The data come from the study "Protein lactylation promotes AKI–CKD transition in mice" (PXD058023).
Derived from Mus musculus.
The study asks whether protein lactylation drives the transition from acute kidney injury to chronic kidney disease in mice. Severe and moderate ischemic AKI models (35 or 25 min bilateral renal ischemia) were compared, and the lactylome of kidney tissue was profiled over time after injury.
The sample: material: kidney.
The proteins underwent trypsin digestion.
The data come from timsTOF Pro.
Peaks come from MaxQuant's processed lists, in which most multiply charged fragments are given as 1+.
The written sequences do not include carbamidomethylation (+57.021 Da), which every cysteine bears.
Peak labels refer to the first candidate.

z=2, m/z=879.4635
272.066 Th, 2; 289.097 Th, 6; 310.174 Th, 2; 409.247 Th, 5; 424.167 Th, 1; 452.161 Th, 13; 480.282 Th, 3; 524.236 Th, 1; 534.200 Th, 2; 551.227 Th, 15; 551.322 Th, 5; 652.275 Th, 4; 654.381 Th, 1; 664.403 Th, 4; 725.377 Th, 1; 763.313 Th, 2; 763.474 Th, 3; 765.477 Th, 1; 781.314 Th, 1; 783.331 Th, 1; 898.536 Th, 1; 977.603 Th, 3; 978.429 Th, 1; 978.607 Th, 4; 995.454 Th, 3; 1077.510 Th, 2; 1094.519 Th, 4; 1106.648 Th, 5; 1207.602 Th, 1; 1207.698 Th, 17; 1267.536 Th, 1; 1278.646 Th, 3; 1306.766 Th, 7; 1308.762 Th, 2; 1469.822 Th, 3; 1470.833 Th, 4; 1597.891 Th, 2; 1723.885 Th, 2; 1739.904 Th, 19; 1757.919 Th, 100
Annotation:
m/z 1757.92: parent
m/z 1207.70: y10
m/z 551.23: b4
m/z 452.16: b3
m/z 1306.77: y11
m/z 289.10: b2
m/z 551.32: y5
m/z 1106.65: y9
m/z 409.25: y3
m/z 652.28: b5
m/z 1094.52: b8
m/z 664.40: y6
m/z 1470.83: y12 M+1
m/z 995.45: b7
m/z 1469.82: y12
m/z 480.28: y4
m/z 763.47: y7
m/z 977.60: y8
m/z 1278.65: b10
m/z 272.07: b2-17
m/z 1597.89: y13
m/z 534.20: b4-17
m/z 763.31: b6-18
m/z 310.17: y2
m/z 424.17: a3
m/z 978.43: b7-17
m/z 1207.60: b9
m/z 781.31: b6
Suggested sequence: CQYVTEK[+86.0368]VLAAVYK
Chance of being right: 90%
Molecular formula: C80H128N18O24S; Measured neutral mass: 1756.912 Da